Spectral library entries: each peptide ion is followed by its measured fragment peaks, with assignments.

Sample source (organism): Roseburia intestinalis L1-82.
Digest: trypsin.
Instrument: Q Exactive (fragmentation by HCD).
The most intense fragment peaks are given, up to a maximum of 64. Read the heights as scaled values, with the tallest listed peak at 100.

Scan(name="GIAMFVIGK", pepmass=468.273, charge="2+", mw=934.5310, x=np.array([69.071, 70.066, 72.081, 74.061, 75.056, 84.045, 84.081, 86.097, 92.138, 102.055, 104.053, 110.071, 120.081, 127.087, 129.102, 130.086, 136.076, 143.118, 147.113, 171.113, 175.090, 175.119, 185.165, 186.124, 197.129, 201.123, 203.085, 204.134, 215.139, 219.149, 242.150, 247.144, 251.121, 279.116, 305.132, 317.218, 350.153, 378.184, 416.286, 421.226, 449.221, 563.354, 694.395, 765.431]), i=np.array([2, 9, 13, 2, 11, 2, 7, 52, 3, 1, 2, 2, 13, 5, 9, 2, 3, 100, 5, 31, 7, 2, 2, 2, 3, 1, 6, 16, 1, 4, 8, 5, 2, 5, 2, 16, 14, 4, 5, 4, 9, 7, 5, 11]), assignment=["", "", "immonium V", "", "", "", "immonium K-17", "immonium L/I", "", "", "immonium M", "", "immonium F", "", "y_1-18", "y_1-17", "", "a_2", "y_1", "b_2", "int AM-28", "", "", "y_2-18", "", "", "int AM", "y_2", "", "int FV-28", "b_3", "int FV", "int MF-28", "int MF", "", "y_3", "int AMF", "int MFV", "y_4", "", "int AMFV", "y_5", "y_6", "y_7"])
Assignment confidence: very high, 99%

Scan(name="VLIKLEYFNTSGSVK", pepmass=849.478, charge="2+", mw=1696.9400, x=np.array([120.081, 129.102, 130.086, 136.076, 141.102, 143.118, 147.113, 173.128, 175.119, 185.165, 197.128, 197.165, 199.180, 201.123, 213.159, 215.139, 216.097, 224.176, 226.118, 242.186, 243.134, 246.181, 270.181, 281.222, 326.243, 333.213, 337.259, 353.217, 355.270, 371.228, 390.234, 399.223, 406.197, 454.338, 468.354, 477.267, 534.290, 539.426, 549.412, 567.423, 578.314, 675.326, 678.346, 681.356, 686.858, 692.356, 696.465, 743.400, 800.443, 839.425, 859.522, 984.474, 1002.488, 1113.522, 1131.531, 1208.580, 1209.588, 1226.603, 1227.600, 1244.615, 1355.687, 1372.709, 1422.541, 1485.790]), i=np.array([7, 100, 8, 9, 2, 2, 14, 2, 3, 43, 2, 7, 4, 3, 90, 4, 3, 2, 3, 38, 5, 7, 5, 4, 12, 5, 3, 2, 6, 4, 10, 2, 2, 6, 2, 10, 3, 3, 8, 15, 9, 3, 2, 2, 21, 14, 7, 8, 2, 19, 3, 2, 27, 5, 45, 2, 2, 5, 5, 51, 2, 20, 2, 6]), assignment=["immonium F", "y_1-18", "y_1-17", "immonium Y", "", "", "y_1", "", "", "a_2", "", "", "", "", "b_2", "int LE-28", "int NT", "", "", "int IK", "int LE", "y_2", "", "", "b_3", "y_3", "", "int KLE-18", "int LIK", "int KLE", "y_4", "", "int LEY", "b_4", "int LIKL", "y_5", "int KLEY", "a_5", "b_5-18", "b_5", "y_6", "y_7-17", "y_12-17^2", "", "y_12^2", "y_7", "b_6", "y_13^2", "", "y_8", "b_7", "y_9-18", "y_9", "y_10-18", "y_10", "", "", "y_11-18", "y_11-18+i", "y_11", "y_12-17", "y_12", "", "y_13"])
Assignment confidence: very high, 99%

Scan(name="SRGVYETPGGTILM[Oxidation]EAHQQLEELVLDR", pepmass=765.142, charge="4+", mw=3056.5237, x=np.array([212.103, 213.087, 213.159, 215.139, 217.137, 219.113, 227.175, 229.118, 231.097, 243.134, 244.165, 245.113, 245.132, 258.108, 290.146, 295.140, 313.150, 400.231, 403.230, 408.222, 502.299, 535.299, 544.260, 563.295, 615.382, 664.342, 690.370, 692.335, 705.361, 744.424, 749.352, 749.721, 755.724, 756.391, 775.372, 793.383, 831.927, 835.420, 861.431, 863.926, 873.462, 888.469, 920.468, 947.450, 970.573, 977.016, 978.005, 980.555, 986.551, 1004.480, 1025.549, 1028.019, 1036.997, 1077.537, 1084.555, 1085.055, 1087.509, 1105.529, 1114.613, 1115.661, 1124.577, 1133.083, 1242.668, 1379.732]), i=np.array([21, 12, 11, 22, 49, 9, 38, 12, 16, 13, 10, 17, 13, 10, 16, 26, 22, 17, 28, 12, 29, 12, 10, 22, 24, 17, 22, 69, 10, 20, 23, 11, 16, 18, 31, 100, 9, 9, 10, 22, 26, 21, 37, 9, 14, 12, 11, 9, 22, 15, 10, 13, 12, 9, 13, 21, 16, 15, 22, 21, 11, 13, 23, 18]), assignment=["int PGG", "int ET-18", "int LV", "int TI", "", "", "int IL", "int LD", "int ET", "int LE", "", "", "", "", "y_2", "", "int TPGG", "b_4", "y_3", "", "y_4", "a_5", "b_11-18^2", "b_5", "y_5", "a_6", "y_11^2", "b_6", "", "y_6", "", "", "y_20^3", "", "b_7-18", "b_7", "y_14-64^2", "", "", "y_14^2", "y_7", "y_15-64^2", "y_15^2", "b_9", "", "y_16^2", "", "", "y_8", "b_10", "", "", "", "a_11", "y_19^2", "y_19^2+i", "b_11-18", "b_11", "y_9", "", "y_20-17^2", "y_20^2", "y_10", "y_11"])
Assignment confidence: very high, 99%

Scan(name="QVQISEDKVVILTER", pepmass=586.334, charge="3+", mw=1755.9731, x=np.array([129.066, 129.102, 130.086, 136.076, 147.113, 155.118, 171.149, 173.128, 175.119, 182.129, 183.113, 185.165, 197.128, 200.139, 201.123, 210.123, 211.108, 214.101, 214.154, 217.082, 218.150, 226.118, 228.134, 239.114, 242.095, 242.150, 244.129, 261.155, 288.203, 313.132, 332.108, 338.182, 339.166, 356.192, 388.181, 405.209, 415.164, 430.220, 445.276, 451.265, 452.247, 460.205, 486.201, 488.283, 496.264, 505.268, 518.293, 538.300, 559.272, 631.378, 644.859, 646.351, 701.401, 730.445, 756.919, 762.380, 782.365, 829.513, 859.433, 910.461, 930.470, 1010.515, 1072.633, 1288.708]), i=np.array([8, 66, 7, 17, 11, 8, 5, 15, 28, 19, 50, 11, 12, 40, 10, 15, 16, 100, 12, 6, 7, 22, 20, 8, 90, 6, 26, 8, 6, 31, 7, 18, 43, 6, 6, 25, 9, 8, 8, 9, 6, 6, 8, 5, 8, 9, 53, 5, 9, 67, 19, 17, 10, 77, 13, 6, 14, 35, 48, 8, 17, 9, 7, 9]), assignment=["", "", "", "", "", "", "", "int IS-28", "y_1", "", "int IS-18", "", "", "a_2", "int IS", "b_2-18", "b_2-17", "", "int QI-28", "int SE", "", "", "b_2", "", "", "int QI", "int DK", "", "", "", "int SED", "b_3-18", "b_3-17", "b_3", "y_3-17", "y_3", "", "", "", "b_4-18", "b_4-17", "int SEDK", "", "", "", "b_9-18^2", "y_4", "b_5-18", "", "y_5", "y_11^2", "", "y_12^2", "y_6", "y_13-17^2", "", "b_7-18", "y_7", "", "b_8-18", "", "b_9-17", "y_9", "y_11"])
Assignment confidence: very high, 99%

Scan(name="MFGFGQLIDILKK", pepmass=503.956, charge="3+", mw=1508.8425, x=np.array([110.071, 113.071, 120.081, 129.066, 129.102, 130.065, 130.086, 132.081, 133.086, 134.993, 136.076, 141.066, 147.113, 149.045, 167.055, 169.061, 175.119, 177.102, 186.087, 187.144, 197.128, 199.180, 201.123, 205.097, 206.100, 222.123, 227.175, 229.118, 242.186, 251.121, 255.170, 257.197, 262.118, 275.207, 279.116, 279.145, 299.171, 329.000, 333.155, 336.137, 341.017, 342.202, 359.028, 388.291, 390.177, 400.984, 418.995, 427.291, 429.088, 455.211, 455.286, 458.239, 476.812, 477.305, 501.375, 514.328, 616.404, 616.874, 668.285, 690.408, 729.486, 842.569, 970.628, 1027.651]), i=np.array([4, 2, 100, 4, 50, 5, 11, 10, 8, 3, 7, 3, 16, 5, 15, 3, 4, 37, 14, 3, 3, 7, 8, 25, 26, 3, 5, 10, 13, 55, 3, 4, 5, 17, 8, 6, 4, 3, 6, 7, 3, 15, 26, 10, 3, 10, 41, 3, 4, 3, 6, 3, 3, 5, 10, 3, 19, 4, 3, 3, 16, 16, 3, 9]), assignment=["", "", "immonium F", "", "y_1-18", "", "y_1-17", "", "", "", "", "", "y_1", "", "", "", "", "int FG-28", "int GQ", "", "", "int LI-28", "int ID-28", "int FG", "", "", "int LI", "int ID", "int LK", "a_2", "", "y_2-18", "int GFG", "y_2", "b_2", "", "int GQL", "", "int FGQ", "b_3", "", "int LID", "", "y_3", "int GFGQ", "", "", "", "", "", "int LIDI", "", "y_8-18^2", "y_8-17^2", "y_4", "y_9^2", "y_5", "", "b_6", "", "y_6", "y_7", "y_8", "y_9"])
Assignment confidence: very high, 99%